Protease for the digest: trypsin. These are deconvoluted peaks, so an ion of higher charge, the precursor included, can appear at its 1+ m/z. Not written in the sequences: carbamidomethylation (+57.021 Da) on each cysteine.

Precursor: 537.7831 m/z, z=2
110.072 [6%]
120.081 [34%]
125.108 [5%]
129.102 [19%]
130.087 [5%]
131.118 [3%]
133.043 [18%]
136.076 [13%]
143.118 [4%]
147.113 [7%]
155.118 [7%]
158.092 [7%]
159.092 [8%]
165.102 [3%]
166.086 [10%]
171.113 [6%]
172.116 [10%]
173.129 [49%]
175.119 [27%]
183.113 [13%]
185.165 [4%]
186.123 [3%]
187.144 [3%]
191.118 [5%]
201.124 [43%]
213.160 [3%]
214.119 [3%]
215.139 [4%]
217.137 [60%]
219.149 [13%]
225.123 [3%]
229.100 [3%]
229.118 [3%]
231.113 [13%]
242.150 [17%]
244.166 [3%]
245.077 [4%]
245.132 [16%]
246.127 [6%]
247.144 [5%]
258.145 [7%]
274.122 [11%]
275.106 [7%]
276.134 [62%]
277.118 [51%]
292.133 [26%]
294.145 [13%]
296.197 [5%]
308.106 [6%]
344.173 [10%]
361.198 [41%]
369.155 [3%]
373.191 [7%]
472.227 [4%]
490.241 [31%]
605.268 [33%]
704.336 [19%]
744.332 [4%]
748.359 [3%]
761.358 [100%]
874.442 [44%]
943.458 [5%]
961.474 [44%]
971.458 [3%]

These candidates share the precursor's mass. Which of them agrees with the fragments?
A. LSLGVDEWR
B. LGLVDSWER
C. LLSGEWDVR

Answer A: LSLGVDEWR. Matches among the b and y ions: 9 for A, 4 for B and 4 for C.

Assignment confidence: 0.99
Ion assignments: 175.119 y1, 361.198 y2, 490.241 y3, 605.268 y4, 704.336 y5, 761.358 y6, 874.442 y7, 961.474 y8, 201.124 b2, 158.092 y1-NH3, 344.173 y2-NH3, 472.227 y3-H2O, 744.332 y6-NH3, 943.458 y8-H2O, 183.113 b2-H2O, 296.197 b3-H2O, 173.129 a2, 143.118 int(LG-CO), 171.113 int(LG), 245.077 int(DE), 258.145 int(SLG), 159.092 Imm-W